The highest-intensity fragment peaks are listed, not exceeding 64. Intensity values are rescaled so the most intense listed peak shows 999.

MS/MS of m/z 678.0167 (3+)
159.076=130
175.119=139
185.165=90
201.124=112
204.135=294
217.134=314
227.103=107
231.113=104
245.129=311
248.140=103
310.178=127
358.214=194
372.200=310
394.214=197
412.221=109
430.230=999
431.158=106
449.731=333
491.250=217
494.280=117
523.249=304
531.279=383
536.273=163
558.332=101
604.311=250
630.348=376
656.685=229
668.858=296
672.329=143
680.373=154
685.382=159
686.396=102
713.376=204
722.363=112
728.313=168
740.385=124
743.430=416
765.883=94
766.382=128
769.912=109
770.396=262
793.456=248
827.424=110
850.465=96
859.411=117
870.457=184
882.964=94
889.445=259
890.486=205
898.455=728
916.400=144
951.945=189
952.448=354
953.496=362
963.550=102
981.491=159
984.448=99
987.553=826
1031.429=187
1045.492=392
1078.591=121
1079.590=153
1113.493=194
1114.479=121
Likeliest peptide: ASGRPPFGQM(ox)PFIVTPEGK (0.99)
Modified residues: oxidation on M10
Elemental formula: C92H142N24O26S
Monoisotopic mass: 2031.0248 Da
Mass error: +1.7 ppm
Explained intensity: 57%
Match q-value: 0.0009
Precursor neutral mass: 2031.028 Da
What each peak is: 430.230 is y4 | 987.553 is y9 | 898.455 is b9 | 743.430 is y7 | 1045.492 is b10 | 531.279 is y5 | 630.348 is y6 | 449.731 is b9²⁺ | 217.134 is int PF-CO | 245.129 is int PF | 372.200 is b4 | 523.249 is b10²⁺ | 204.135 is y2 | 770.396 is b8 | 656.685 is precursor-CH4SO³⁺ | 713.376 is b7 | 358.214 is int PFI | 870.457 is a9 | 685.382 is a7 | 981.491 is b10-CH4SO | 159.076 is b2 | 494.280 is y9²⁺ | 201.124 is int VT | 412.221 is y4-H2O | 227.103 is int PE | 558.332 is int PFIVT

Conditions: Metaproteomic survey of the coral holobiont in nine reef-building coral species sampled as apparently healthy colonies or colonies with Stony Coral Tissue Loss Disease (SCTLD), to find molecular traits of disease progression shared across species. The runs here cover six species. Experimental condition: organism: Pseudodiploria clivosa; material: coral nubbin (tissue with skeleton). Enzymatic digestion was performed using trypsin. Note that the instrument was Orbitrap Fusion Lumos.